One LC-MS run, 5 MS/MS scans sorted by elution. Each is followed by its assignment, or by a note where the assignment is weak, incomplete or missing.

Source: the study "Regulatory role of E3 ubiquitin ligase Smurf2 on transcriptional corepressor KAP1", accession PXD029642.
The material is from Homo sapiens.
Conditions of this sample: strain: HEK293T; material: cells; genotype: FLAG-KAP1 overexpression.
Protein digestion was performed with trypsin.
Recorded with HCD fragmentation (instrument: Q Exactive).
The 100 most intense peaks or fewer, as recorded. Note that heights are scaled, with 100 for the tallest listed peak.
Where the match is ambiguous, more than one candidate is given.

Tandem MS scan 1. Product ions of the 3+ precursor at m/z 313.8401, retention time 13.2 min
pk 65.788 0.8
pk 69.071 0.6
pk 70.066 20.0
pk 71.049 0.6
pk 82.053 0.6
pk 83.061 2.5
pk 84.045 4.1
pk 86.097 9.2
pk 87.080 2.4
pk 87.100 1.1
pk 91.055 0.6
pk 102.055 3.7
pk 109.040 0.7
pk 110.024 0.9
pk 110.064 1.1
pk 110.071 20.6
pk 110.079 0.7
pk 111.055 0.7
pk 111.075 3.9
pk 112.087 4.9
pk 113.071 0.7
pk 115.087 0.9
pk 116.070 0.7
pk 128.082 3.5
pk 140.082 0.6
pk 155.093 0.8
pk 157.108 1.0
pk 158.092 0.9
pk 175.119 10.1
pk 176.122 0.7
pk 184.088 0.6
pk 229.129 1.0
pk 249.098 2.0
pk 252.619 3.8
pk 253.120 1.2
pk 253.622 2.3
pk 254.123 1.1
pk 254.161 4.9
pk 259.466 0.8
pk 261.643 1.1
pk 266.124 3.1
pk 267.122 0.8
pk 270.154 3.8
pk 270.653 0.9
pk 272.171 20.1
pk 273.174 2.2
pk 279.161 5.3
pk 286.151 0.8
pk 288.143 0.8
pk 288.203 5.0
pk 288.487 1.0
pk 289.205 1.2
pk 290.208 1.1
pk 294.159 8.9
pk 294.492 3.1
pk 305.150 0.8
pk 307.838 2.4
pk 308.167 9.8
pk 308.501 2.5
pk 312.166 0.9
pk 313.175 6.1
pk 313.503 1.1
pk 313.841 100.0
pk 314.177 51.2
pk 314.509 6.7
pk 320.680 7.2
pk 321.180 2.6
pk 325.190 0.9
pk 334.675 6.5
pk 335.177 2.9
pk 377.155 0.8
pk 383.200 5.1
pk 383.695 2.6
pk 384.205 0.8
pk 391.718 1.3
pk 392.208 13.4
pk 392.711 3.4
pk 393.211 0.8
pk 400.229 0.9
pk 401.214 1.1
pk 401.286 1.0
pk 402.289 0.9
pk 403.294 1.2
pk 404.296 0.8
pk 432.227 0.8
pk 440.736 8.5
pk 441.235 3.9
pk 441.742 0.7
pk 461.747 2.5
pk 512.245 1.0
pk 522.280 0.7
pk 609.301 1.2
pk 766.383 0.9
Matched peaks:
- immonium P, 70.066
- immonium E-H2O, 84.045
- immonium E, 102.055
- immonium R-NH3, 112.087
- y1-H2O, 157.108
- y1-NH3, 158.092
- y1, 175.119
- y1 M+1, 176.122
- b2, 254.161
- b4-NH3²⁺, 261.643
- b4²⁺, 270.154
- b4²⁺ M+1, 270.653
- y2, 272.171
- y2 M+1, 273.174
- y4²⁺, 279.161
- ER internal, 286.151
- prec-H2O³⁺, 307.838
- prec-NH3³⁺, 308.167
- prec-NH3³⁺ M+1, 308.501
- prec³⁺, 313.841
- prec³⁺ M+1, 314.177
- prec³⁺ M+2, 314.509
- b5²⁺, 334.675
- b5²⁺ M+1, 335.177
- b3, 383.200
- y6-NH3²⁺, 383.695
- b3 M+1, 384.205
- y6²⁺, 392.208
- y6²⁺ M+1, 392.711
- y6²⁺ M+2, 393.211
- y3, 401.214
- PERE internal, 512.245
- b4-NH3, 522.280
- PEREP internal, 609.301
- y6-NH3, 766.383
Best hit: RPEREPR
Confidence: 99%
Formula: C38H66N16O12
Calculated mass: 938.5046 Da
Backbone bonds with an ion: 6 of 6
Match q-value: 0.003
Protein match: Transcription intermediary factor 1-beta (TRIM28, Q13263)
Position in protein: 73-79

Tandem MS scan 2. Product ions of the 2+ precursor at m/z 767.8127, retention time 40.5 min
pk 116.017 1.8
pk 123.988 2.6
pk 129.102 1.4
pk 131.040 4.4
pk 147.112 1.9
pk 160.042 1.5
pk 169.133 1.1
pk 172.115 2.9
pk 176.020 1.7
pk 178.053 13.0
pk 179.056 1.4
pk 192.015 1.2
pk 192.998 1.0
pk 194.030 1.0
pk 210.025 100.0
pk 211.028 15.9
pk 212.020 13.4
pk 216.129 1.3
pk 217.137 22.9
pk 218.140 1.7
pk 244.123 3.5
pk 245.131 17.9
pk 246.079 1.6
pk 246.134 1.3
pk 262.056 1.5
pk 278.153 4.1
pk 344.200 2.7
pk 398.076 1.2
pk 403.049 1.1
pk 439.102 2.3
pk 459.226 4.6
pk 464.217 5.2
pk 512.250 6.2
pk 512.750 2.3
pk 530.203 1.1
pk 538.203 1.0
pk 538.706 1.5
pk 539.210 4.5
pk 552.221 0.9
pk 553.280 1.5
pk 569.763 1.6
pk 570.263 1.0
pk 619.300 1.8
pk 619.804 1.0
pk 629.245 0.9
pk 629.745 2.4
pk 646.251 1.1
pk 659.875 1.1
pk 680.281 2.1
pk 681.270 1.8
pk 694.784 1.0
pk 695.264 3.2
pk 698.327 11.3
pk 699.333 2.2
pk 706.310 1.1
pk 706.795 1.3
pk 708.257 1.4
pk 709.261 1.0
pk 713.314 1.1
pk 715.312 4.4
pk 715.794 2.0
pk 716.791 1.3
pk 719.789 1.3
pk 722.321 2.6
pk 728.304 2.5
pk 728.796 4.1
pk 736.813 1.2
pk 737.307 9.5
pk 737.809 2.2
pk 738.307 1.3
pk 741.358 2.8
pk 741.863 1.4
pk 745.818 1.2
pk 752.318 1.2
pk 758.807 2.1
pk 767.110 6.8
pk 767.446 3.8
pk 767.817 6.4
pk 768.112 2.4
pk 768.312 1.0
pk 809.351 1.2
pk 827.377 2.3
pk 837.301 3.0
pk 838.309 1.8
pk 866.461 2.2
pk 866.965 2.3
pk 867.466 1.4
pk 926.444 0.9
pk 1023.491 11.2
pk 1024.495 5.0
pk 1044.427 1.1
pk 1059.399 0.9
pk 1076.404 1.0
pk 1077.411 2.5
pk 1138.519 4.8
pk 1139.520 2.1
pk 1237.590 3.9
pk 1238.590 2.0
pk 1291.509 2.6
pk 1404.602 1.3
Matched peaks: none made
Best hit: unknown

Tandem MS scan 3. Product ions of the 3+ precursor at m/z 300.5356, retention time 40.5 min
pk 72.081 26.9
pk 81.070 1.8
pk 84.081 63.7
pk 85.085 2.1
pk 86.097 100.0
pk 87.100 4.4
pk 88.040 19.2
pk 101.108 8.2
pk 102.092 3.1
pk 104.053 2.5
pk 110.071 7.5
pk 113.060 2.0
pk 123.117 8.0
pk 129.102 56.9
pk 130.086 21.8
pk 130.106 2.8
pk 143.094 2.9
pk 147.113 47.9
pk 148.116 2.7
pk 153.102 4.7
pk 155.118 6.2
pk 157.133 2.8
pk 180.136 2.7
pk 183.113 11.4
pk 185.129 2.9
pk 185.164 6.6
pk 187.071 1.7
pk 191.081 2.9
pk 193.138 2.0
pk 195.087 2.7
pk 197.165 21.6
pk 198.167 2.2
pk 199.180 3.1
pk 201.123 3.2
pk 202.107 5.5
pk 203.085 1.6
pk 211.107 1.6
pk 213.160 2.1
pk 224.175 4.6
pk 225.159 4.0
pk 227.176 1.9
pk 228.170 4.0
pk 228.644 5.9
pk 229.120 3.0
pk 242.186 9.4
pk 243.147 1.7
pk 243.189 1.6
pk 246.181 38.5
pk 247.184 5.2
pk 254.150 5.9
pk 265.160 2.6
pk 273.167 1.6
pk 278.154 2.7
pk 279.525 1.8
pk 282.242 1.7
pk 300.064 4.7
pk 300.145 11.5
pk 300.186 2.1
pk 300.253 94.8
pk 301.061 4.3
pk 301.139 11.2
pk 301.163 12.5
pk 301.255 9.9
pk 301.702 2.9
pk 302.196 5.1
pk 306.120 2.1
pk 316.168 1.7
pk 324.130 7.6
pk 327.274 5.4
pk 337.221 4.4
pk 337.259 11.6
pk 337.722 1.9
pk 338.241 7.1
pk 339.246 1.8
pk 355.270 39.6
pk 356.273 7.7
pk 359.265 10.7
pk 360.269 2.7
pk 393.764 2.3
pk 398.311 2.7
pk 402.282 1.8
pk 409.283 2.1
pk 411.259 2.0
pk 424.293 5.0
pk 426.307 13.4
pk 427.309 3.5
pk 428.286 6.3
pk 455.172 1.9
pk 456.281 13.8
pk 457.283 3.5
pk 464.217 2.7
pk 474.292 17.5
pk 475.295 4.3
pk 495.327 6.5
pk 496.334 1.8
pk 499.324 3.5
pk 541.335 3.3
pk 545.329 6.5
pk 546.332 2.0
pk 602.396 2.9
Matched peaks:
- immonium V, 72.081
- immonium K-NH3, 84.081
- immonium K-NH3 M+1, 85.085
- immonium L/I, 86.097
- immonium L/I M+1, 87.100
- a1, 101.108
- y1-H2O, 129.102
- y1-NH3, 130.086
- y1-H2O M+1, 130.106
- y1, 147.113
- y1 M+1, 148.116
- LA-CO internal, 157.133
- y3²⁺, 180.136
- LA internal, 185.129
- LV-CO internal, 185.164
- AS[+27.9949] internal, 187.071
- LL-CO internal, 199.180
- S[+27.9949]L-CO internal, 201.123
- S[+27.9949]L-H2O internal, 211.107
- LV internal, 213.160
- b2-H2O, 224.175
- b2-NH3, 225.159
- LL internal, 227.176
- y2-H2O, 228.170
- y4-H2O²⁺, 228.644
- S[+27.9949]L internal, 229.120
- b2, 242.186
- b2 M+1, 243.189
- y2, 246.181
- y2 M+1, 247.184
- y5²⁺, 273.167
- a3, 327.274
- b3-H2O, 337.259
- b3-NH3, 338.241
- b3-NH3 M+1, 339.246
- b3, 355.270
- b3 M+1, 356.273
- y3, 359.265
- y3 M+1, 360.269
- a4, 398.311
- b4-NH3, 409.283
- b4, 426.307
- b4 M+1, 427.309
- y4-H2O, 456.281
- y4-H2O M+1, 457.283
- y4, 474.292
- y4 M+1, 475.295
- b5, 541.335
- y5, 545.329
- y5 M+1, 546.332
Best hit: KLLAS[+27.9949]LVK
Confidence: 90%
Formula: C42H78N10O11
Calculated mass: 898.5852 Da
Backbone bonds with an ion: 6 of 7
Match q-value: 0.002
Protein match: Transcription intermediary factor 1-beta (TRIM28, Q13263)
Position in protein: 254-261

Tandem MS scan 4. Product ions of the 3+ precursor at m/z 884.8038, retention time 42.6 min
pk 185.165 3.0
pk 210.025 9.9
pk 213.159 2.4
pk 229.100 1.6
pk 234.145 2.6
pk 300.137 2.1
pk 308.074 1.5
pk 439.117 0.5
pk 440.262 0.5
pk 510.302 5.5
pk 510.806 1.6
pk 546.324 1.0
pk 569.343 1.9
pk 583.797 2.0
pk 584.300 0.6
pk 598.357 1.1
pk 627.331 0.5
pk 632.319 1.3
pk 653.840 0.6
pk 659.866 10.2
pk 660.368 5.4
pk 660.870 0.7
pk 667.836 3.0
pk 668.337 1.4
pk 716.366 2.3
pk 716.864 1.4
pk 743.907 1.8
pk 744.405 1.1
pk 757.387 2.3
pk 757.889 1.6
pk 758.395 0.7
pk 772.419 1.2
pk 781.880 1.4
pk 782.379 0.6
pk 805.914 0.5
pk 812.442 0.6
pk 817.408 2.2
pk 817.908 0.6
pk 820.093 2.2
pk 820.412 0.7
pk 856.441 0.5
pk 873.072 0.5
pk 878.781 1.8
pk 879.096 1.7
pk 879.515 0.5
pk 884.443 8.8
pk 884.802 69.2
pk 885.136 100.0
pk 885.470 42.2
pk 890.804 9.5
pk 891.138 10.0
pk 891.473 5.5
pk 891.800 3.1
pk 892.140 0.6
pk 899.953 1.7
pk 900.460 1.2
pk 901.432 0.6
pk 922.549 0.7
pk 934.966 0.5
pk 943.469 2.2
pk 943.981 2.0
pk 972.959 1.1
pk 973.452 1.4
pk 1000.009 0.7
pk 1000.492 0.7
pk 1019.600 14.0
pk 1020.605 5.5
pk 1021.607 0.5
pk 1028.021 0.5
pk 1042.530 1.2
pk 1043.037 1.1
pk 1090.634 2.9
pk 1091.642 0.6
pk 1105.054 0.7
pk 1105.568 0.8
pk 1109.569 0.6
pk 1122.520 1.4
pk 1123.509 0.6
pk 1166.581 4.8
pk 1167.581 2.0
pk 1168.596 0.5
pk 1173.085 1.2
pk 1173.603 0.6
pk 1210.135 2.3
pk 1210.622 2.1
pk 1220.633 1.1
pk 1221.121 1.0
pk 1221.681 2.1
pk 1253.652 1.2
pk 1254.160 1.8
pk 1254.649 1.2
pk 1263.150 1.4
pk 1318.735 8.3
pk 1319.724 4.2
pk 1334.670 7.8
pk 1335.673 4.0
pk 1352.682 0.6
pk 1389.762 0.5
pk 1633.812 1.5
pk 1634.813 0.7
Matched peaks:
- a2, 185.165
- b2, 213.159
- PM internal, 229.100
- y2, 234.145
- APM internal, 300.137
- y10²⁺, 510.302
- y10²⁺ M+1, 510.806
- b5, 569.343
- b12²⁺, 583.797
- b12²⁺ M+1, 584.300
- y6, 598.357
- b13²⁺, 632.319
- y13²⁺, 659.866
- y13²⁺ M+1, 660.368
- y13²⁺ M+2, 660.870
- b14²⁺, 667.836
- b14²⁺ M+1, 668.337
- b15²⁺, 716.366
- b15²⁺ M+1, 716.864
- y15²⁺, 743.907
- y15²⁺ M+1, 744.405
- y16²⁺, 772.419
- b16²⁺, 781.880
- b16²⁺ M+1, 782.379
- b17²⁺, 817.408
- b17²⁺ M+1, 817.908
- prec-H2O³⁺, 878.781
- prec³⁺, 884.802
- prec³⁺ M+1, 885.136
- prec³⁺ M+2, 885.470
- y9, 922.549
- y10, 1019.600
- y10 M+1, 1020.605
- y10 M+2, 1021.607
- b21²⁺, 1028.021
- y22²⁺, 1042.530
- y22²⁺ M+1, 1043.037
- y11, 1090.634
- y11 M+1, 1091.642
- b23²⁺, 1105.054
- b11, 1109.569
- b12, 1166.581
- b12 M+1, 1167.581
- b25²⁺, 1210.135
- y25²⁺, 1220.633
- y12, 1221.681
- b26²⁺, 1253.652
- b26²⁺ M+1, 1254.160
- y13, 1318.735
- b14, 1334.670
- b14 M+1, 1335.673
- y14, 1389.762
- b17, 1633.812
- b17 M+1, 1634.813
Best hit: IVAERPGTN[-17.0265]STGPAPMAPPRAPGPLSK
Confidence: 65%

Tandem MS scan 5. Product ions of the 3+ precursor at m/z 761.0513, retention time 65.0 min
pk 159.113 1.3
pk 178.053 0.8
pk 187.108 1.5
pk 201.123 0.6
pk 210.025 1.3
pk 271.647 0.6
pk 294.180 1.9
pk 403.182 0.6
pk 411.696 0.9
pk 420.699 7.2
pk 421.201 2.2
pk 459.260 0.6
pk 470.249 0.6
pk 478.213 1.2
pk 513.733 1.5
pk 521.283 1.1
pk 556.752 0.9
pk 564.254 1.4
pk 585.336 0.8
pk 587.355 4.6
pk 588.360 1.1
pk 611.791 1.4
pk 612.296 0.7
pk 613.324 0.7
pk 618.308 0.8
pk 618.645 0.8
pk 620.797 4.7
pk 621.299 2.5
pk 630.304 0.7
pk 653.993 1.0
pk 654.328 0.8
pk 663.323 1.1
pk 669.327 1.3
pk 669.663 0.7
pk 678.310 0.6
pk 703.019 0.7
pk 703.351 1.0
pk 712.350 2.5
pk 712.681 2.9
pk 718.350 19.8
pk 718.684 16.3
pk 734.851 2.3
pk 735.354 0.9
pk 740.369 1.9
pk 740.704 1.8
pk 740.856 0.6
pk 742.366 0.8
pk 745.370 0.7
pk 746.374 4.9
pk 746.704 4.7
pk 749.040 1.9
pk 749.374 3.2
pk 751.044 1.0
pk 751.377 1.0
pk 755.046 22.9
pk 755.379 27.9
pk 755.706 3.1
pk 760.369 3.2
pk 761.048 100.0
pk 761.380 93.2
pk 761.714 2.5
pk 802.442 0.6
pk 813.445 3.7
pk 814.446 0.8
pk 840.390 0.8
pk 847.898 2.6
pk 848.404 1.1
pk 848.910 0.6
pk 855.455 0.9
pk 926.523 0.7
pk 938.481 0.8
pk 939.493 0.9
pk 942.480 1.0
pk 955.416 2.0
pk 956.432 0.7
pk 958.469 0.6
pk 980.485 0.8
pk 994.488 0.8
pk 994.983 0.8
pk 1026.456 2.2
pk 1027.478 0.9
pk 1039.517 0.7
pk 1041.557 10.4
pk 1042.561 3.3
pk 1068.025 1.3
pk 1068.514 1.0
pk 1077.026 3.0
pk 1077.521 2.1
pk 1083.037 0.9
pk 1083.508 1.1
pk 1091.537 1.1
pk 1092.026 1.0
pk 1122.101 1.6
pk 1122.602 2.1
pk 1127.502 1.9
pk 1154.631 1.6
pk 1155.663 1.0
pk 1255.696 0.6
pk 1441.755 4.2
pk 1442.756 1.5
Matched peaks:
- a2, 159.113
- b2, 187.108
- SL internal, 201.123
- y2, 294.180
- y8²⁺, 478.213
- y9²⁺, 513.733
- b9²⁺, 521.283
- y10²⁺, 564.254
- b5, 585.336
- y5, 587.355
- y5 M+1, 588.360
- y11-H2O²⁺, 611.791
- y11-H2O²⁺ M+1, 612.296
- y11²⁺, 620.797
- y11²⁺ M+1, 621.299
- y12²⁺, 678.310
- y13²⁺, 734.851
- y13²⁺ M+1, 735.354
- prec-H2O³⁺, 755.046
- prec-H2O³⁺ M+1, 755.379
- prec³⁺, 761.048
- prec³⁺ M+1, 761.380
- prec³⁺ M+2, 761.714
- y7, 802.442
- b7, 813.445
- b7 M+1, 814.446
- y15-NH3²⁺, 840.390
- b15²⁺, 847.898
- b15²⁺ M+1, 848.404
- b15²⁺ M+2, 848.910
- b8, 926.523
- y8, 955.416
- b18²⁺, 994.488
- b18²⁺ M+1, 994.983
- y9, 1026.456
- y18-NH3²⁺, 1039.517
- b9, 1041.557
- b9 M+1, 1042.561
- b19²⁺, 1068.025
- y19²⁺, 1091.537
- y10, 1127.502
- b10, 1154.631
- b11, 1255.696
Best hit: VSLERLDLDLTADSQPPVFK and a calcium ion in place of two protons (+37.947 Da), position not fixed by the fragments
Confidence: 90%
Protein match: Transcription intermediary factor 1-beta (TRIM28, Q13263)
Position in protein: 488-507